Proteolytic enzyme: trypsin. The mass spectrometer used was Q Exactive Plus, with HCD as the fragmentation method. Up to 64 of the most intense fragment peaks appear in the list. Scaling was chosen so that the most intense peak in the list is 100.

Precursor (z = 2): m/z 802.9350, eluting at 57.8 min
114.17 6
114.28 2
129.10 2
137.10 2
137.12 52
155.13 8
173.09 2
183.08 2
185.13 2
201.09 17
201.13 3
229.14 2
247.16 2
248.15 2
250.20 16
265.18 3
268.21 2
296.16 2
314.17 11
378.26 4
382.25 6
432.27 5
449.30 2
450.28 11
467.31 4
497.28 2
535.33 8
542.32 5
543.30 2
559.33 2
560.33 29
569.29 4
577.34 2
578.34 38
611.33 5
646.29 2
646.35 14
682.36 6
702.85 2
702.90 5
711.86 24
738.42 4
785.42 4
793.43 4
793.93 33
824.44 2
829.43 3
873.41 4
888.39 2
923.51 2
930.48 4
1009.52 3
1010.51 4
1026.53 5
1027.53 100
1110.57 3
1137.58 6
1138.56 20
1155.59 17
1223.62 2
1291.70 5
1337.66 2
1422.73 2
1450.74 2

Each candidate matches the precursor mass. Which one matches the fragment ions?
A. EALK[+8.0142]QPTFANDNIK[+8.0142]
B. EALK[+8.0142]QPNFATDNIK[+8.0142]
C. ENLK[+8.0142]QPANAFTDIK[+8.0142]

A, EALK[+8.0142]QPTFANDNIK[+8.0142]. The number of matched b and y ions is 21 for A, 18 for B and 5 for C.

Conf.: 99%
Marked peaks:
137.12	y1-H2O
155.13	y1
173.09	a2
183.08	b2-H2O
185.13	internal AL
201.09	b2
250.20	y2-H2O
265.18	internal K[+8.0142]Q
268.21	y2
296.16	b3-H2O
314.17	b3
378.26	internal LK[+8.0142]Q
382.25	y3
432.27	b4-H2O
449.30	internal ALK[+8.0142]Q
450.28	b4
497.28	y4
560.33	b5-H2O
569.29	y10-H2O(2+)
578.34	b5
611.33	y5
646.29	internal PTFAND
646.35	y11(2+)
682.36	y6
738.42	y13(2+)
793.93	parent-H2O(2+)
829.43	y7
923.51	b8
930.48	y8
1009.52	y9-H2O
1010.51	y9-NH3
1027.53	y9
1137.58	y10-H2O
1138.56	y10-NH3
1155.59	y10
1223.62	b11
1291.70	y11
1337.66	b12
1450.74	b13